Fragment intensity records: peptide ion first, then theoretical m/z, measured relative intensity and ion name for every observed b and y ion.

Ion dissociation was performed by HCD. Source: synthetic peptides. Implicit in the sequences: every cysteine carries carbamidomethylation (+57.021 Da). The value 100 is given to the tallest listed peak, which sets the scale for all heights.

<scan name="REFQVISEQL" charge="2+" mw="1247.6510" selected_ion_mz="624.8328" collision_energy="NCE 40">
<mz>132.102 260.160 286.151 430.735 433.219 561.278 660.346 773.430 816.446 860.462 989.505 1117.564</mz>
<intensity>19 11 9 3 13 85 100 39 5 20 31 4</intensity>
<annotation>"y1" "y2" "b2" "b7²⁺" "b3" "b4" "b5" "b6" "y7" "b7" "b8" "b9"</annotation>
</scan>

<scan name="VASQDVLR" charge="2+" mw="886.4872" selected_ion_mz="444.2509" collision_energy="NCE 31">
<mz>171.113 175.119 258.145 288.203 359.198 386.203 387.271 394.717 502.298 630.357 717.389 788.426</mz>
<intensity>55 40 9 8 15 5 11 3 29 17 100 43</intensity>
<annotation>"b2" "y1" "b3" "y2" "y6²⁺" "b4" "y3" "y7²⁺" "y4" "y5" "y6" "y7"</annotation>
</scan>

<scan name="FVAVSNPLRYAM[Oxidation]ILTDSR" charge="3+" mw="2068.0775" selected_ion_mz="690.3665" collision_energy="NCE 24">
<mz>175.119 247.144 262.151 296.158 318.181 352.701 377.178 417.250 426.218 461.737 478.226 492.785 504.282 574.317 591.310 609.835 618.325 621.319 677.861 683.353 704.394 726.387 739.895 783.409 796.437 826.925 846.961 851.429 876.459 904.474 911.978 922.466 961.512 984.562 1085.530 1147.626 1218.663 1365.698</mz>
<intensity>1 35 10 1 21 1 2 8 2 1 9 2 2 3 8 3 2 2 1 10 6 24 4 13 1 49 1 5 23 2 100 1 3 1 1 1 1 1</intensity>
<annotation>"y1" "b2" "y2" "y5²⁺" "b3" "y6²⁺" "y3" "b4" "y7²⁺" "y8²⁺" "y4" "b9²⁺" "b5" "b10²⁺" "y5" "b11²⁺" "b6" "y10²⁺" "y11²⁺" "b12²⁺" "y6" "y12²⁺" "b13²⁺" "y13²⁺" "b14²⁺" "y14²⁺" "b15²⁺" "y7" "y15²⁺" "b16²⁺" "y16²⁺" "y8" "y17²⁺" "b9" "y9" "b10" "b11" "b12"</annotation>
</scan>

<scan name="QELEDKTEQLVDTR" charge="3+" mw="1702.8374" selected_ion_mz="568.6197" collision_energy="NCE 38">
<mz>175.119 245.635 258.108 276.167 371.193 372.182 391.194 490.262 545.299 602.812 603.346 667.333 723.875 731.405 844.405 860.447 961.495 973.447 1089.590 1204.617</mz>
<intensity>8 1 6 100 1 1 15 17 2 1 17 1 1 10 1 10 12 1 1 1</intensity>
<annotation>"y1" "y4²⁺" "b2" "y2" "b3" "b6²⁺" "y3" "y4" "y9²⁺" "y10²⁺" "y5" "y11²⁺" "y12²⁺" "y6" "b7" "y7" "y8" "b8" "y9" "y10"</annotation>
</scan>

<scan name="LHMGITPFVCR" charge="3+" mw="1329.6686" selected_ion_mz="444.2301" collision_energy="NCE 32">
<mz>175.119 251.150 327.176 335.150 339.673 382.191 434.218 439.212 552.296 581.286 653.344 678.339</mz>
<intensity>17 46 5 24 46 17 72 38 29 88 13 100</intensity>
<annotation>"y1" "b2" "b6²⁺" "y2" "y5²⁺" "b3" "y3" "b4" "b5" "y4" "b6" "y5"</annotation>
</scan>

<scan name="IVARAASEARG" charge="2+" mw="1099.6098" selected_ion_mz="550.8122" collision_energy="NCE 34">
<mz>213.160 232.140 284.197 303.178 440.298 444.736 494.270 513.296 519.252 582.372 590.289 661.326 669.404 798.447 869.484 888.465</mz>
<intensity>24 3 3 100 11 11 3 28 8 7 13 29 6 75 12 3</intensity>
<annotation>"b2" "y2" "b3" "y3" "b4" "y9²⁺" "y10²⁺" "b10²⁺" "y5" "b6" "y6" "y7" "b7" "b8" "b9" "y9"</annotation>
</scan>

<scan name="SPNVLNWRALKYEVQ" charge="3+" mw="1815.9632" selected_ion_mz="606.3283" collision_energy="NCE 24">
<mz>147.076 185.092 246.145 299.135 375.187 398.203 484.259 503.788 511.287 519.778 538.251 576.320 596.827 625.330 640.367 653.849 666.346 710.391 721.899 759.925 779.430 786.420 816.946 835.954 850.467 865.473 1151.632</mz>
<intensity>32 32 9 11 1 30 3 2 6 1 2 3 9 2 1 25 2 100 1 35 1 7 74 14 2 4 2</intensity>
<annotation>"y1" "b2" "y2" "b3" "y3" "b4" "b8²⁺" "y8²⁺" "b5" "b9²⁺" "y4" "b10²⁺" "y9²⁺" "b6" "b11²⁺" "y10²⁺" "y5" "y11²⁺" "b12²⁺" "y12²⁺" "y6" "b13²⁺" "y13²⁺" "b14²⁺" "y7" "y14²⁺" "b10"</annotation>
</scan>

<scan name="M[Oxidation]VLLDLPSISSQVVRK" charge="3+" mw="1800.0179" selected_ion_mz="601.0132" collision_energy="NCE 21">
<mz>247.111 360.195 473.279 550.825 588.306 607.367 664.880 721.422 777.964 827.499 1100.642</mz>
<intensity>24 20 5 7 3 9 30 61 100 4 1</intensity>
<annotation>"b2" "b3" "b4" "y10²⁺" "b5" "y11²⁺" "y12²⁺" "y13²⁺" "y14²⁺" "y15²⁺" "y10"</annotation>
</scan>

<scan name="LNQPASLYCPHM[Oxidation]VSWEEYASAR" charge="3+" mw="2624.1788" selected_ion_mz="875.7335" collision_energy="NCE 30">
<mz>175.119 228.134 333.188 356.193 567.289 696.331 741.328 789.854 825.374 869.869 951.401 1007.943 1011.453 1051.459 1098.485 1135.504 1197.553 1281.604 1578.701</mz>
<intensity>10 100 7 58 14 24 33 32 10 26 28 11 27 10 52 78 41 12 25</intensity>
<annotation>"y1" "b2" "y3" "b3" "y5" "y6" "y12²⁺" "y13²⁺" "y7" "y14²⁺" "y15²⁺" "y16²⁺" "y8" "y17²⁺" "y9" "y19²⁺" "y10" "b11" "y13"</annotation>
</scan>

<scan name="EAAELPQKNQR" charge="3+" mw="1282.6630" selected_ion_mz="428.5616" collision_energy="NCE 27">
<mz>175.119 201.087 272.124 273.161 303.178 337.191 385.717 417.220 442.259 542.299 545.315 577.817 673.374 770.427 883.511</mz>
<intensity>6 23 2 2 1 2 100 7 52 66 9 12 7 20 1</intensity>
<annotation>"y1" "b2" "b3" "y4²⁺" "y2" "y5²⁺" "y6²⁺" "y3" "y7²⁺" "y9²⁺" "y4" "y10²⁺" "y5" "y6" "y7"</annotation>
</scan>

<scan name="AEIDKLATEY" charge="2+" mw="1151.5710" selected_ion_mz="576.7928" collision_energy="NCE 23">
<mz>182.081 201.087 311.124 314.171 412.171 421.735 429.198 476.753 483.209 486.256 541.274 557.293 596.293 670.377 724.388 741.414 839.415 842.462 952.499 971.504 1081.541</mz>
<intensity>58 82 10 11 13 1 5 19 5 12 2 4 4 8 8 26 47 27 100 57 2</intensity>
<annotation>"y1" "b2" "y2" "b3" "y3" "b8²⁺" "b4" "y8²⁺" "y4" "b9²⁺" "y9²⁺" "b5" "y5" "b6" "y6" "b7" "y7" "b8" "y8" "b9" "y9"</annotation>
</scan>

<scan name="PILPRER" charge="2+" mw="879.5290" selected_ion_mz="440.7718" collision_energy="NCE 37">
<mz>175.119 211.144 279.161 304.162 324.228 335.703 392.245 557.315 577.382 670.399 706.425 783.484</mz>
<intensity>62 100 27 11 7 26 16 47 6 30 4 19</intensity>
<annotation>"y1" "b2" "y4²⁺" "y2" "b3" "y5²⁺" "y6²⁺" "y4" "b5" "y5" "b6" "y6"</annotation>
</scan>

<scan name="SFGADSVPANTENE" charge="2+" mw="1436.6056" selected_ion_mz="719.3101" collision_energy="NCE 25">
<mz>148.060 235.108 262.103 292.129 363.166 478.193 492.194 565.225 606.237 664.294 774.326 873.395 1047.474 1176.517</mz>
<intensity>10 5 18 7 5 11 4 5 3 18 100 2 2 3</intensity>
<annotation>"y1" "b2" "y2" "b3" "b4" "b5" "y4" "b6" "y5" "b7" "y7" "y8" "b11" "b12"</annotation>
</scan>